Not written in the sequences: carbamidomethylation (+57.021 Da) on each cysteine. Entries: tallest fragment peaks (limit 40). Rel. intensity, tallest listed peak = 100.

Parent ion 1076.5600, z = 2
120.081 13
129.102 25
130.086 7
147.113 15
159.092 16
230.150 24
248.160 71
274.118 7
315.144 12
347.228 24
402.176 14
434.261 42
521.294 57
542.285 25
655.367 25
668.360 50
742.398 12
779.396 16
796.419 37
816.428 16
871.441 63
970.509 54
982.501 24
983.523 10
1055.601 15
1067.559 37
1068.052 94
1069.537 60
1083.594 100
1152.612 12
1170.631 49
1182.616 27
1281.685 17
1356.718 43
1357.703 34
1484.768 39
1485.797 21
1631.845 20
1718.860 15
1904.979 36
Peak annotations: 147.113 (y1+ +K) | 248.160 (y2+ +T) | 347.228 (y3+ +V) | 434.261 (y4+ +S) | 521.294 (y5+ +S) | 668.360 (y6+ +F) | 796.419 (y7+ +Q) | 982.501 (y8+ +W) | 1069.537 (y9+ +S) | 1182.616 (y10+ +L) | 1281.685 (y11+ +V) | 542.285 (b4+) | 655.367 (b5+ +L) | 742.398 (b6+ +S) | 871.441 (b7+ +E) | 970.509 (b8+ +V) | 1083.594 (b9+ +L) | 1170.631 (b10+ +S) | 1356.718 (b11+ +W) | 1484.768 (b12+ +Q) | 1631.845 (b13+ +F) | 816.428 (b13++) | 1718.860 (b14+ +S) | 1904.979 (b16+ +SV) | 129.102 (y1-H2O+) | 130.086 (y1-NH3+) | 230.150 (y2-H2O+) | 779.396 (y7-NH3+) | 1152.612 (b10-H2O+) | 1055.601 (a9+) | 1067.559 (p-H2O++) | 1068.052 (p-NH3++) | 274.118 (int. SW) | 315.144 (int. WQ) | 402.176 (int. SWQ) | 120.081 (Imm-F) | 159.092 (Imm-W)
ID: RWAQLSEVLSWQFSSVTK
Certainty: very high
Other contenders: none in contention
Molecular formula: C99H150N26O28 | Monoisotopic mass: 2151.1113 Da | Source protein: Signal transducer and activator of transcription 1-alpha/beta (STAT1, P42224) | Residues: 494-511 | Species: Homo sapiens

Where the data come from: The biological source of the sample is Homo sapiens. Fragmentation = HCD.